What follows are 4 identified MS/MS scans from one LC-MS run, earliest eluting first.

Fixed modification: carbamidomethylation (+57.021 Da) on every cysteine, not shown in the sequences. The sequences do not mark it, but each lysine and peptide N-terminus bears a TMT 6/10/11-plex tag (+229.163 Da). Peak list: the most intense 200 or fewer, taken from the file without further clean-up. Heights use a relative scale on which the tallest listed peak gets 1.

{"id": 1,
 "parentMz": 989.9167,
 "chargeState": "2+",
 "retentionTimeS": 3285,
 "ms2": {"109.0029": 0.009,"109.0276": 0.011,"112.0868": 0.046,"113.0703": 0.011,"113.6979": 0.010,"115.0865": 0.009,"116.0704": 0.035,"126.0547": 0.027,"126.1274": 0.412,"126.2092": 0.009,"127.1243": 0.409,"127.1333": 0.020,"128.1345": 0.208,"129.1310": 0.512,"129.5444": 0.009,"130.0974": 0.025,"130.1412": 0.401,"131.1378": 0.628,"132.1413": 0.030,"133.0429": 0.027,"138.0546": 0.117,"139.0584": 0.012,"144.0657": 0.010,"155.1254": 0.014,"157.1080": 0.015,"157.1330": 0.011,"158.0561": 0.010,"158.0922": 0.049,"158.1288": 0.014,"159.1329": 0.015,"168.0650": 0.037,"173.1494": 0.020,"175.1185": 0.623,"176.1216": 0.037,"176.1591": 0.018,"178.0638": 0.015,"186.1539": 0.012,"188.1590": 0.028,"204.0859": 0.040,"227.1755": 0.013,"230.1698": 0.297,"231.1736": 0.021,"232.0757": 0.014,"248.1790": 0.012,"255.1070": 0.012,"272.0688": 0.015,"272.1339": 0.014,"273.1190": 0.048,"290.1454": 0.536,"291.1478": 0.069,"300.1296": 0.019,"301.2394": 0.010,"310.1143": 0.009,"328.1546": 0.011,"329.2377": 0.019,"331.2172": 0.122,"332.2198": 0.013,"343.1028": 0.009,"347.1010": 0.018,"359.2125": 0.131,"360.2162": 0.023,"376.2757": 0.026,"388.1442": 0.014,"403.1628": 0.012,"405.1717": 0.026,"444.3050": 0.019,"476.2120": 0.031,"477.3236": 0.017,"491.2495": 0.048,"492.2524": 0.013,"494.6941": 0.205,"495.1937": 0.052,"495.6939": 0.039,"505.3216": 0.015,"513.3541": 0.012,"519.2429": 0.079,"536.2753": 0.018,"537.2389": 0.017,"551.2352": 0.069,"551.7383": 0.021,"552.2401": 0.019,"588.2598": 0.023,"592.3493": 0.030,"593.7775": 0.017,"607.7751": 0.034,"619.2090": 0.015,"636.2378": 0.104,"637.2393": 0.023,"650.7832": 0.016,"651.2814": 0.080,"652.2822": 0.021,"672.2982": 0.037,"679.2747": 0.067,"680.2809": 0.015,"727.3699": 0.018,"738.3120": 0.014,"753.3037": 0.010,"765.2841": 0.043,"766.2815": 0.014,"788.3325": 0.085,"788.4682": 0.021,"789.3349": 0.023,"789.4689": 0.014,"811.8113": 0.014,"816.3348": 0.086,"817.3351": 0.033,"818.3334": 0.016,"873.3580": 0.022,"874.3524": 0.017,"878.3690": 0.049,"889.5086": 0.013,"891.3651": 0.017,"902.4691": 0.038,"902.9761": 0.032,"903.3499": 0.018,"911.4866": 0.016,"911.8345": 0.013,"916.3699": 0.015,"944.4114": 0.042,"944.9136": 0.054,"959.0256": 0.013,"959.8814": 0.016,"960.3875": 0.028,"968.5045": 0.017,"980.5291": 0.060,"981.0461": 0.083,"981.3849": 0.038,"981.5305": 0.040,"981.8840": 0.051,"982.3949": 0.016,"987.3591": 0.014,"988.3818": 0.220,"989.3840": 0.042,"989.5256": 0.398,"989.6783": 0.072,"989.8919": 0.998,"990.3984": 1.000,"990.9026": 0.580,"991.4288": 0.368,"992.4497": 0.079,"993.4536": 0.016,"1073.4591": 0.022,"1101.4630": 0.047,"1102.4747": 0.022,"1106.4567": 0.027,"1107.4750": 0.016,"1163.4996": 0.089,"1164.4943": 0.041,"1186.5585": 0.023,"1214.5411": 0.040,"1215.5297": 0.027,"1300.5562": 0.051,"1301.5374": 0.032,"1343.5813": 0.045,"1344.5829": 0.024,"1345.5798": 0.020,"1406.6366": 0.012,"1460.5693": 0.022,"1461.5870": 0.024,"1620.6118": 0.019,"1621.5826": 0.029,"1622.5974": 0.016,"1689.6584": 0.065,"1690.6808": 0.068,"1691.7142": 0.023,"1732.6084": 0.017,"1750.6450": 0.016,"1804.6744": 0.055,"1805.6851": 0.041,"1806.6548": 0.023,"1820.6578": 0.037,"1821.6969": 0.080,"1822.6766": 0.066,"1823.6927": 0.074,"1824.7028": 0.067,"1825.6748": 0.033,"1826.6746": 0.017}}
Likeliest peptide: ECCHGDLLECADDR
ID confidence: 99%
Also possible: none found
What each peak is: 175.1185 y1, 290.1454 y2, 405.1717 y3, 476.2120 y4, 636.2378 y5, 765.2841 y6, 878.3690 y7, 1106.4567 y9, 1163.4996 y10, 1300.5562 y11, 650.7832 y11^2, 1460.5693 y12, 1620.6118 y13, 359.2125 b1, 519.2429 b2, 679.2747 b3, 816.3348 b4, 873.3580 b5, 1101.4630 b7, 551.2352 b7^2, 1214.5411 b8, 607.7751 b8^2, 1343.5813 b9, 672.2982 b9^2, 1689.6584 b12, 157.1080 y1-H2O, 158.0922 y1-NH3, 272.1339 y2-H2O, 273.1190 y2-NH3, 388.1442 y3-NH3, 619.2090 y5-NH3, 331.2172 a1, 491.2495 a2, 651.2814 a3, 788.3325 a4, 1186.5585 a8, 981.3849 parent-NH3^2, 227.1755 LL internal, 232.0757 CA internal, 310.1143 HGD internal, 347.1010 CAD internal, 403.1628 LEC internal, 112.0868 Imm-R-NH3, 133.0429 Imm-C(cam), 230.1698 tag ion, 126.1274 tag reporter, 127.1243 tag reporter, 127.1333 tag reporter, 128.1345 tag reporter, 129.1310 tag reporter, 130.1412 tag reporter, 131.1378 tag reporter, 132.1413 tag reporter+i, 176.1216 y1+i, 231.1736 tag ion+i, 291.1478 y2+i, 332.2198 a1+i, 360.2162 b1+i, 492.2524 a2+i, 551.7383 b7^2+i, 552.2401 b7^2+2i, 637.2393 y5+i, 652.2822 a3+i, 680.2809 b3+i, 766.2815 y6+i, 789.3349 a4+i, 817.3351 b4+i, 818.3334 b4+2i, 981.8840 parent-NH3^2+i, 1102.4747 b7+i, 1164.4943 y10+i, 1344.5829 b9+i, 1345.5798 b9+2i

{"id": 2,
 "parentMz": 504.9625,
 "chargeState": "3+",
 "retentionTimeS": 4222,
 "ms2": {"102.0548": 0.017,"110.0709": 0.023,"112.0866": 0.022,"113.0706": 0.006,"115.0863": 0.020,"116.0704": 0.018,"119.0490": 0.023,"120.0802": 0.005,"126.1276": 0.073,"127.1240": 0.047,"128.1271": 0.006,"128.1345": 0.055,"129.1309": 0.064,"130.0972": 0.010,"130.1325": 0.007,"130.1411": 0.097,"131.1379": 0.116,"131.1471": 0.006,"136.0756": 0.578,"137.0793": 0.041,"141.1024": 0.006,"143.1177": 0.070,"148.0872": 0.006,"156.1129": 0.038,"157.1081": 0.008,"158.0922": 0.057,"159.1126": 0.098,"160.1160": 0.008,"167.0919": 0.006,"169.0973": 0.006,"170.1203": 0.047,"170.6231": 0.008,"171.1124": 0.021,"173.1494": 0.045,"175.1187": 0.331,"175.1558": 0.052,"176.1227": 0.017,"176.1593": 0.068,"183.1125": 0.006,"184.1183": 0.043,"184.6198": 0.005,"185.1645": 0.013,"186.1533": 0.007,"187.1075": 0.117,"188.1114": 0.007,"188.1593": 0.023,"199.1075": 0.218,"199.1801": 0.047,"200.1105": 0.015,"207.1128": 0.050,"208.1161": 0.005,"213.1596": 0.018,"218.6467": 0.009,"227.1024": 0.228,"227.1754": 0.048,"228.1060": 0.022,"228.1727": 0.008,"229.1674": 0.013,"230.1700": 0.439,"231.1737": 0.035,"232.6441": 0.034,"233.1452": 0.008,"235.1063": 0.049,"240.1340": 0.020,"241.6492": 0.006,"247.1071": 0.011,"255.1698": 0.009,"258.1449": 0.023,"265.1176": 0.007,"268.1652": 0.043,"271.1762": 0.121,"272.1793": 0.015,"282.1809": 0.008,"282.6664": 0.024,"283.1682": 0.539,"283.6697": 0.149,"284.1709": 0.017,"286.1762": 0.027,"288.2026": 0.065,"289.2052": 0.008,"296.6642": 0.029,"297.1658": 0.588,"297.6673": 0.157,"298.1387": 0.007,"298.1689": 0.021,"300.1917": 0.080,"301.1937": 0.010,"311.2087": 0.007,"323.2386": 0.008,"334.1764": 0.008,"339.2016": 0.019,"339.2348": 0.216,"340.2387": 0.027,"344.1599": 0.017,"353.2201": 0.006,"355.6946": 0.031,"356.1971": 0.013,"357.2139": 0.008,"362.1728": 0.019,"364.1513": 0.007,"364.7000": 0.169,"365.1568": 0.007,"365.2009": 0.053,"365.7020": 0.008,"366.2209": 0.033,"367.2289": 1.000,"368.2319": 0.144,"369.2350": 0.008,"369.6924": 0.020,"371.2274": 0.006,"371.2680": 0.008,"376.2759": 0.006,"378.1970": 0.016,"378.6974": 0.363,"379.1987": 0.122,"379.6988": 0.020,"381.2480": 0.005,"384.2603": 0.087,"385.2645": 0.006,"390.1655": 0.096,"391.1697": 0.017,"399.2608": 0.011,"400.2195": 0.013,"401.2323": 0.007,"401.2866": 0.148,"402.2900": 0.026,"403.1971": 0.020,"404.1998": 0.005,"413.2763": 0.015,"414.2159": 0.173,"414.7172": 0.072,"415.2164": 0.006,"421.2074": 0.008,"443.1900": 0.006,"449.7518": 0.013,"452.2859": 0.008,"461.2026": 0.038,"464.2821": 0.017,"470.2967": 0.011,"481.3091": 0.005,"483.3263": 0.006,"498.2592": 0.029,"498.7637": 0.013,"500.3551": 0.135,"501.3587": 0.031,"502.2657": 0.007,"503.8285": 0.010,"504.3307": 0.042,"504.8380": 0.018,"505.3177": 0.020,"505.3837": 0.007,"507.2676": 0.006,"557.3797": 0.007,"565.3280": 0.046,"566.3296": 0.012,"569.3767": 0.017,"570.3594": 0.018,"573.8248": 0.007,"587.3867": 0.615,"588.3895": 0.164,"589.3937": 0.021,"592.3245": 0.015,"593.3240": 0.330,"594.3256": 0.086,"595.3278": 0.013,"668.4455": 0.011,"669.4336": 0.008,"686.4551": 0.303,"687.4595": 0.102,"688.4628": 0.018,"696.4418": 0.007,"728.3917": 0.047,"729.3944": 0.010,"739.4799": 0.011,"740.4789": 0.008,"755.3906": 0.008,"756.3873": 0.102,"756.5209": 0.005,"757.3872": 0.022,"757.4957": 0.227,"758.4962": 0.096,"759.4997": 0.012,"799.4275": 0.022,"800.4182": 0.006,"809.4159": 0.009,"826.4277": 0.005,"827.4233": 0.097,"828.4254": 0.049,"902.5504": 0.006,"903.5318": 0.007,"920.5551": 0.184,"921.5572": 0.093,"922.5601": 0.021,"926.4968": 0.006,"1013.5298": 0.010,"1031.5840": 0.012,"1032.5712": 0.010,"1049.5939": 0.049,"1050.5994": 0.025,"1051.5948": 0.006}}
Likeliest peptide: HPEYAVSVLLR
ID confidence: 99%
Also possible: none found
What each peak is: 175.1187 y1, 288.2026 y2, 401.2866 y3, 500.3551 y4, 587.3867 y5, 686.4551 y6, 757.4957 y7, 920.5551 y8, 1049.5939 y9, 573.8248 y10^2, 367.2289 b1, 184.1183 b1^2, 464.2821 b2, 232.6441 b2^2, 593.3240 b3, 297.1658 b3^2, 756.3873 b4, 378.6974 b4^2, 827.4233 b5, 414.2159 b5^2, 926.4968 b6, 1013.5298 b7, 507.2676 b7^2, 157.1081 y1-H2O, 158.0922 y1-NH3, 271.1762 y2-NH3, 384.2603 y3-NH3, 483.3263 y4-NH3, 569.3767 y5-H2O, 570.3594 y5-NH3, 668.4455 y6-H2O, 669.4336 y6-NH3, 739.4799 y7-H2O, 902.5504 y8-H2O, 903.5318 y8-NH3, 1031.5840 y9-H2O, 1032.5712 y9-NH3, 369.6924 b4-H2O^2, 809.4159 b5-H2O, 498.2592 b7-H2O^2, 339.2348 a1, 565.3280 a3, 728.3917 a4, 799.4275 a5, 143.1177 AV-CO internal, 159.1126 VS-CO internal, 169.0973 VS-H2O internal, 171.1124 AV internal, 185.1645 VL-CO internal, 187.1075 VS internal, 199.1075 PE-CO internal, 199.1801 LL-CO internal, 207.1128 YA-CO internal, 213.1596 VL internal, 227.1024 PE internal, 227.1754 LL internal, 235.1063 YA internal, 240.1340 AVS-H2O internal, 258.1449 AVS internal, 268.1652 VSV-H2O internal, 282.1809 SVL-H2O internal, 286.1762 VSV internal, 300.1917 SVL internal, 334.1764 YAV internal, 357.2139 AVSV internal, 364.1513 EYA internal, 390.1655 PEY internal, 399.2608 VSVL internal, 413.2763 SVLL internal, 421.2074 YAVS internal, 461.2026 PEYA internal, 102.0548 Imm-E, 110.0709 Imm-H, 112.0866 Imm-R-NH3, 136.0756 Imm-Y, 230.1700 tag ion, 126.1276 tag reporter, 127.1240 tag reporter, 128.1271 tag reporter, 128.1345 tag reporter, 129.1309 tag reporter, 130.1325 tag reporter, 130.1411 tag reporter, 131.1379 tag reporter, 131.1471 tag reporter, 137.0793 Imm-Y+i, 160.1160 VS-CO internal+i, 176.1227 y1+i, 184.6198 b1^2+i, 188.1114 VS internal+i, 200.1105 PE-CO internal+i, 208.1161 YA-CO internal+i, 228.1060 PE internal+i, 231.1737 tag ion+i, 233.1452 b2^2+i, 272.1793 y2-NH3+i, 289.2052 y2+i, 297.6673 b3^2+i, 298.1689 b3^2+2i, 301.1937 SVL internal+i, 340.2387 a1+i, 368.2319 b1+i, 369.2350 b1+2i, 379.1987 b4^2+i, 379.6988 b4^2+2i, 385.2645 y3-NH3+i, 391.1697 PEY internal+i, 402.2900 y3+i, 414.7172 b5^2+i, 415.2164 b5^2+2i, 498.7637 b7-H2O^2+i, 501.3587 y4+i, 566.3296 a3+i, 588.3895 y5+i, 589.3937 y5+2i, 594.3256 b3+i, 595.3278 b3+2i, 687.4595 y6+i, 688.4628 y6+2i, 729.3944 a4+i, 740.4789 y7-H2O+i, 757.3872 b4+i, 758.4962 y7+i, 759.4997 y7+2i, 828.4254 b5+i, 921.5572 y8+i, 922.5601 y8+2i, 1050.5994 y9+i, 1051.5948 y9+2i

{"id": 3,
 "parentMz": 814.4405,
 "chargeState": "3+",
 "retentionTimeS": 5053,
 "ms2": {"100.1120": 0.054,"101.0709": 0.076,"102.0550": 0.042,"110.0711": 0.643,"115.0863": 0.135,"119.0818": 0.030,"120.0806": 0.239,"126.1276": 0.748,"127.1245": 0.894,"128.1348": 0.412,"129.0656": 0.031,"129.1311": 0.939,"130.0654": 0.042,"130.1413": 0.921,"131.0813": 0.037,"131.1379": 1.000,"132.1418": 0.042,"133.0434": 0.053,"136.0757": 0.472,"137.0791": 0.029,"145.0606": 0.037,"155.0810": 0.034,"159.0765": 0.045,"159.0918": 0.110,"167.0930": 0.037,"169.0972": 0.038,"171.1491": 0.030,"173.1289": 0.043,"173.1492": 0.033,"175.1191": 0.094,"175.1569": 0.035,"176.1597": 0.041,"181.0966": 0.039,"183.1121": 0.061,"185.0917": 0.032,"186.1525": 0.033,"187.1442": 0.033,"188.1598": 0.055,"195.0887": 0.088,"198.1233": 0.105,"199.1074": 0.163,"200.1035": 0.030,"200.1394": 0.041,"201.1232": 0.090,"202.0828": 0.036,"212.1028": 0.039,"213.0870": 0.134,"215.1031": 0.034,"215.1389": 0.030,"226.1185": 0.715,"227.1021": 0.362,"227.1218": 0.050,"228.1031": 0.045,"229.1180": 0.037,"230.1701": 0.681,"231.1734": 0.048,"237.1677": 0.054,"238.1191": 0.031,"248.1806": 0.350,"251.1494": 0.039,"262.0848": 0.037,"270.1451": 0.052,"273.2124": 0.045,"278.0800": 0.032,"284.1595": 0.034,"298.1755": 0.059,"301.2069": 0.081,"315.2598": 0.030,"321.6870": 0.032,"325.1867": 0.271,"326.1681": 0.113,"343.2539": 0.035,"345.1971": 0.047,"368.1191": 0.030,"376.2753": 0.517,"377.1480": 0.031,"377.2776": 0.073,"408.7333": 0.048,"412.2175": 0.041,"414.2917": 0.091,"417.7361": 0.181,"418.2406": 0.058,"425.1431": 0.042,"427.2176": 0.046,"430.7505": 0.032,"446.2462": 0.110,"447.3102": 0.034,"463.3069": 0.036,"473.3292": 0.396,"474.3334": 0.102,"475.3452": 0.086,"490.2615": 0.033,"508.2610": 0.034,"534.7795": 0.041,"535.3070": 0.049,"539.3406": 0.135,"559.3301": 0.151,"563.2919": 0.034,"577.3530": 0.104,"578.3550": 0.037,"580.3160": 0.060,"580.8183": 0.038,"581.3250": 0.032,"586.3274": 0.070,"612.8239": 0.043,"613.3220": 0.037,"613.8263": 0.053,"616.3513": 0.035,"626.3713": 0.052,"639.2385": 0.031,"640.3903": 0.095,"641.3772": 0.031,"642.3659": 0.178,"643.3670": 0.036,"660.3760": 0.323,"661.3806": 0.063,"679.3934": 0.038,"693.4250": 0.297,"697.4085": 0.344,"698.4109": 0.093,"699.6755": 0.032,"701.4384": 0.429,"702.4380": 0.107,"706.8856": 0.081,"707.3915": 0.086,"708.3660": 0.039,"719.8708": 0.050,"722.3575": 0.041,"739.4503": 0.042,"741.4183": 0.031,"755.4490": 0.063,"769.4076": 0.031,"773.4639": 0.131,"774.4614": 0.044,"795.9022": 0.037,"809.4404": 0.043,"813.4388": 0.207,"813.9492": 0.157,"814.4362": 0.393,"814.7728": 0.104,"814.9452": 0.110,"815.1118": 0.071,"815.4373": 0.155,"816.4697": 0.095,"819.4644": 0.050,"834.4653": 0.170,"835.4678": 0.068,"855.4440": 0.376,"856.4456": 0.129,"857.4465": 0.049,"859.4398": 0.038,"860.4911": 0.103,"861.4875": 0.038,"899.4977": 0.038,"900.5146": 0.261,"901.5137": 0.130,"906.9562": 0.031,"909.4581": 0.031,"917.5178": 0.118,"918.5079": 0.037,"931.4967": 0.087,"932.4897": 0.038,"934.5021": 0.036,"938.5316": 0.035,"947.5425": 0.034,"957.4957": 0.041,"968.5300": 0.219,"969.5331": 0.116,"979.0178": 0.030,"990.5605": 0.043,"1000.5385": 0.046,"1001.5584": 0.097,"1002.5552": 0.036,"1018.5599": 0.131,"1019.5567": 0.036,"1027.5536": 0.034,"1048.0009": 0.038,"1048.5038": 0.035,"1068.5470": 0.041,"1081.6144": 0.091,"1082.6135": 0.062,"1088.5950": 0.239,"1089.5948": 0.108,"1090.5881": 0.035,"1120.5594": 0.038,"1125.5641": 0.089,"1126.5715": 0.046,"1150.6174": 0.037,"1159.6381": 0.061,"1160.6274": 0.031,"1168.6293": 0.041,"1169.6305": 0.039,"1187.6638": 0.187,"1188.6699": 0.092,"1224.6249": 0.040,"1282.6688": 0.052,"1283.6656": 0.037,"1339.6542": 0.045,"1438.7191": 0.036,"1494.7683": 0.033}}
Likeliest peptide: ALYYDLISNPDIHGTYK
ID confidence: 99%
Also possible: none found
What each peak is: 376.2753 y1, 539.3406 y2, 640.3903 y3, 697.4085 y4, 834.4653 y5, 417.7361 y5^2, 947.5425 y6, 1159.6381 y8, 580.3160 y8^2, 301.2069 b1, 414.2917 b2, 577.3530 b3, 855.4440 b5, 968.5300 b6, 1081.6144 b7, 1168.6293 b8, 1494.7683 b11, 679.3934 y4-H2O, 408.7333 y5-H2O^2, 273.2124 a1, 814.4362 parent^3, 326.1681 PDI internal, 412.2175 ISNP internal, 110.0711 Imm-H, 136.0757 Imm-Y, 230.1701 tag ion, 126.1276 tag reporter, 127.1245 tag reporter, 128.1348 tag reporter, 129.1311 tag reporter, 130.1413 tag reporter, 131.1379 tag reporter, 132.1418 tag reporter+i, 137.0791 Imm-Y+i, 231.1734 tag ion+i, 377.2776 y1+i, 418.2406 y5^2+i, 578.3550 b3+i, 580.8183 y8^2+i, 581.3250 y8^2+2i, 698.4109 y4+i, 814.7728 parent^3+i, 815.1118 parent^3+2i, 835.4678 y5+i, 856.4456 b5+i, 857.4465 b5+2i, 969.5331 b6+i, 1082.6135 b7+i, 1169.6305 b8+i

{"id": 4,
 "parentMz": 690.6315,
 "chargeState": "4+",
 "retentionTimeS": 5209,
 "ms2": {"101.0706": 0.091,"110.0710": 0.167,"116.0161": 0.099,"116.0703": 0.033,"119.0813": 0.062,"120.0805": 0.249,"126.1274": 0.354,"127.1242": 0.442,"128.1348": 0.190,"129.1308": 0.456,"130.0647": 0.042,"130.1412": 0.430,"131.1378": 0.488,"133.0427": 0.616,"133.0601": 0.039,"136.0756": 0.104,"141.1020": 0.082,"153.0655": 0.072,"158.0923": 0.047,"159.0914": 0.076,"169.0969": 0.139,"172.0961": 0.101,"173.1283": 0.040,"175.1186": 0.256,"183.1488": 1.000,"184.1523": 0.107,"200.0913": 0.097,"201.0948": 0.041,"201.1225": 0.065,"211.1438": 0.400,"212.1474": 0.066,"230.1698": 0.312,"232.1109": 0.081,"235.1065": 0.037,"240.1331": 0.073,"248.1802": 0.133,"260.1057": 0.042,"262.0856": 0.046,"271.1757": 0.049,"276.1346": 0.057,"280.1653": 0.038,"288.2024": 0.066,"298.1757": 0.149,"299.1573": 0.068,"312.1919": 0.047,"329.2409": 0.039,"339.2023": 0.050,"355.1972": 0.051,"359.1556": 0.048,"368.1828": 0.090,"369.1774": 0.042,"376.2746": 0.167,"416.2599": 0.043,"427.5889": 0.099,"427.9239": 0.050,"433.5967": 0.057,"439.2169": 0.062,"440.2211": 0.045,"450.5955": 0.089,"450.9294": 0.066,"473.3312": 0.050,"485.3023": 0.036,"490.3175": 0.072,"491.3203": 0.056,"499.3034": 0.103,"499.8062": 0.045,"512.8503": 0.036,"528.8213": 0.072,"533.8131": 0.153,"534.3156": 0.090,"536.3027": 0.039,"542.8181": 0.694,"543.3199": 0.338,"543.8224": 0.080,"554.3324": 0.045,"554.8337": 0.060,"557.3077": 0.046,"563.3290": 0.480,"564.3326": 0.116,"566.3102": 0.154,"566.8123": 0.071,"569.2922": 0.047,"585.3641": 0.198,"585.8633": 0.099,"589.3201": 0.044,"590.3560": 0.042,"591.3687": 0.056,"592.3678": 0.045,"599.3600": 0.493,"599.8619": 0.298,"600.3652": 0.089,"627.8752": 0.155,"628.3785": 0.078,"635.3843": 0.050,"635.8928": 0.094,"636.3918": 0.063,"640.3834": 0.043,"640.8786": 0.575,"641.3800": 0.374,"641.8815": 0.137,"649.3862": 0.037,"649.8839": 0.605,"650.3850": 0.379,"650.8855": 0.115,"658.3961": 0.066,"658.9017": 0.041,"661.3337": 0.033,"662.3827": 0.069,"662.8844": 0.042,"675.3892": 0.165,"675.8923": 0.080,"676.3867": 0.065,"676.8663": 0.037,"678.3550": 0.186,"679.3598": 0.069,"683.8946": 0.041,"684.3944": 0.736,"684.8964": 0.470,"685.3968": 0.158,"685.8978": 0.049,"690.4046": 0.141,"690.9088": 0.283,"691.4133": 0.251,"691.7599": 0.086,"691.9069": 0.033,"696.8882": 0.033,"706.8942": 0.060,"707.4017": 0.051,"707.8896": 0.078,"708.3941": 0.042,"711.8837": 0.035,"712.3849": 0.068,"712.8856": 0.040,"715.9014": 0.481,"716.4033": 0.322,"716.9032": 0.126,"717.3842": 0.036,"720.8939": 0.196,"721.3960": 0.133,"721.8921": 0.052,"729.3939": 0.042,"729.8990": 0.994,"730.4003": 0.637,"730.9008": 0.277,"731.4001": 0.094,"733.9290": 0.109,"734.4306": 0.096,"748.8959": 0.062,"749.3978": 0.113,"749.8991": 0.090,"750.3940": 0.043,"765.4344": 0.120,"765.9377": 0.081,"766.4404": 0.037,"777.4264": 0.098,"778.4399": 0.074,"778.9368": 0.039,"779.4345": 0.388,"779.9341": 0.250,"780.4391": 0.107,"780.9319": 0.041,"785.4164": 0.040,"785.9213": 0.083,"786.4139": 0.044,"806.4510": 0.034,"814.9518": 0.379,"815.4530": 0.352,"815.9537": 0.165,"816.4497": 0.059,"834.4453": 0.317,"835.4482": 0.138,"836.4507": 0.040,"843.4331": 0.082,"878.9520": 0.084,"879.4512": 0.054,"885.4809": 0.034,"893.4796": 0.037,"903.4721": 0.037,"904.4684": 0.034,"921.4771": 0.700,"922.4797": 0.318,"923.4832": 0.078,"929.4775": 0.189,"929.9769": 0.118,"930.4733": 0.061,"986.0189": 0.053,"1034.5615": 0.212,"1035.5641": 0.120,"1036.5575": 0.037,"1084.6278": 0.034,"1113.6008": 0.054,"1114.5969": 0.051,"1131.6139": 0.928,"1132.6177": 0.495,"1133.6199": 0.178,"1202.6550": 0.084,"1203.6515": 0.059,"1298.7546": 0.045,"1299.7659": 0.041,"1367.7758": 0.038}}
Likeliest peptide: VLRPGSSASLTCVAPLSGVDFQLR
ID confidence: 99%
Also possible: none found
What each peak is: 175.1186 y1, 288.2024 y2, 416.2599 y3, 563.3290 y4, 678.3550 y5, 777.4264 y6, 834.4453 y7, 921.4771 y8, 1034.5615 y9, 1131.6139 y10, 566.3102 y10^2, 1202.6550 y11, 329.2409 b1, 499.3034 b8^2, 1084.6278 b9, 542.8181 b9^2, 599.3600 b10^2, 1298.7546 b11, 649.8839 b11^2, 729.8990 b12^2, 779.4345 b13^2, 814.9518 b14^2, 158.0923 y1-NH3, 271.1757 y2-NH3, 661.3337 y5-NH3, 903.4721 y8-H2O, 1113.6008 y10-H2O, 557.3077 y10-H2O^2, 533.8131 b9-H2O^2, 590.3560 b10-H2O^2, 640.8786 b11-H2O^2, 720.8939 b12-H2O^2, 141.1020 AP-CO internal, 169.0969 AP internal, 173.1283 SL-CO internal, 183.1488 PL-CO internal, 201.1225 SL internal, 211.1438 PL internal, 232.1109 CV-CO internal, 260.1057 CV internal, 262.0856 TC internal, 276.1346 FQ internal, 280.1653 PLS-H2O internal, 298.1757 PLS internal, 355.1972 PLSG internal, 359.1556 SGVD internal, 569.2922 PLSGVD internal, 101.0706 Imm-Q, 120.0805 Imm-F, 133.0427 Imm-C(cam), 230.1698 tag ion, 126.1274 tag reporter, 127.1242 tag reporter, 128.1348 tag reporter, 129.1308 tag reporter, 130.1412 tag reporter, 131.1378 tag reporter, 184.1523 PL-CO internal+i, 212.1474 PL internal+i, 499.8062 b8^2+i, 534.3156 b9-H2O^2+i, 543.3199 b9^2+i, 543.8224 b9^2+2i, 564.3326 y4+i, 566.8123 y10^2+i, 599.8619 b10^2+i, 600.3652 b10^2+2i, 641.3800 b11-H2O^2+i, 641.8815 b11-H2O^2+2i, 650.3850 b11^2+i, 650.8855 b11^2+2i, 679.3598 y5+i, 721.3960 b12-H2O^2+i, 721.8921 b12-H2O^2+2i, 730.4003 b12^2+i, 730.9008 b12^2+2i, 731.4001 b12^2+3i, 779.9341 b13^2+i, 780.4391 b13^2+2i, 815.4530 b14^2+i, 815.9537 b14^2+2i, 816.4497 b14^2+3i, 835.4482 y7+i, 836.4507 y7+2i, 904.4684 y8-H2O+i, 922.4797 y8+i, 923.4832 y8+2i, 1035.5641 y9+i, 1114.5969 y10-H2O+i, 1132.6177 y10+i, 1133.6199 y10+2i, 1203.6515 y11+i, 1299.7659 b11+i

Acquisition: Species: Bos taurus. The study asked whether the serum proteome of dairy cows reveals biomarkers of retained placenta. Serum collected 12-24 h after calving from 9 cows with retained placenta and 6 with physiologic puerperium was compared by TMT-labelled LC-MS/MS, with each run holding five samples plus a pooled internal standard. Serum proteins (35 µg) reduced with DTT, alkylated with iodoacetamide, acetone-precipitated, trypsin-digested, TMT sixplex labelled with pooled internal standard; nanoLC on C18 50 cm column, 120 min gradient, Q Exactive DDA. Recorded for this sample: material: serum; time: 12-24 h after calving; mixed groups: retained placenta and physiologic puerperium samples plus pooled internal standard. The protein sample was treated with trypsin for digestion. Mass spectrometer: Q Exactive.